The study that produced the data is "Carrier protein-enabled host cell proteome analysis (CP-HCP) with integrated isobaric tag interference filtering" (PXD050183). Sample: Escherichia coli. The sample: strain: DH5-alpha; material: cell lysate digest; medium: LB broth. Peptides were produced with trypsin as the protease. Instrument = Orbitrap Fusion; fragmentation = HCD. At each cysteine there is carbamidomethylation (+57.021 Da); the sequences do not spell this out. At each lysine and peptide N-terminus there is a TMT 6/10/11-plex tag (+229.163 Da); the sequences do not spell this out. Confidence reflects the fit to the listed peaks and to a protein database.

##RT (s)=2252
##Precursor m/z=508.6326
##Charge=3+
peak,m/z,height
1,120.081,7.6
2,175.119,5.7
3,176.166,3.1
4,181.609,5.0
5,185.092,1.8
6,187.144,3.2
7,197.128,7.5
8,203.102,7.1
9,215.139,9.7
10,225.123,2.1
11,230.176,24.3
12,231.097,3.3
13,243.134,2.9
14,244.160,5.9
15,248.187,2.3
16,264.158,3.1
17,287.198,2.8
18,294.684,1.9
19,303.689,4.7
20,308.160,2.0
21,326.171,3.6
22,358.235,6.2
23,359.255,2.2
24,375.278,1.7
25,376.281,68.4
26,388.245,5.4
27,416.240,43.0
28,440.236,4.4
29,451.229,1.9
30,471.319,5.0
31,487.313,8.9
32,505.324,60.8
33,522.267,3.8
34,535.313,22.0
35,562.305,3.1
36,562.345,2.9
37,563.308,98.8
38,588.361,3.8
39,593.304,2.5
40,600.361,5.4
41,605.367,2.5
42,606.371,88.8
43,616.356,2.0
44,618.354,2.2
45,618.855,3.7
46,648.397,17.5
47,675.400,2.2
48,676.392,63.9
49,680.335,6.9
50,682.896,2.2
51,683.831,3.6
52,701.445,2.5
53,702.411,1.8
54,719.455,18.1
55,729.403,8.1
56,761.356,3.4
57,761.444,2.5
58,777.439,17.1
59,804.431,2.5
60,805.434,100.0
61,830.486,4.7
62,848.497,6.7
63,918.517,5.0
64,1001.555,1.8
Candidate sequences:
#1 GEFIEITEK - very high
Modified residues: only the fixed ones | Intensity explained: 82% | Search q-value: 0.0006 | Source protein: Alkyl hydroperoxide reductase C (ahpC, P0AE10) | Termini: one end was not made by the enzyme
Peak identities: 120.081: immonium F, 187.144: internal IT-CO, 197.128: internal IT-H2O, 215.139: internal IT, 244.160: y2-H2O++, 287.198: b1, 294.684: y3-H2O++, 303.689: y3++, 359.255: y1-NH3, 376.281: y1, 388.245: a2, 416.240: b2, 487.313: y2-H2O, 505.324: y2, 535.313: a3, 563.308: b3, 588.361: y3-H2O, 606.371: y3, 648.397: a4, 676.392: b4, 701.445: y4-H2O, 719.455: y4, 777.439: a5, 805.434: b5, 830.486: y5-H2O, 848.497: y5, 918.517: b6, 1001.555: b7-H2O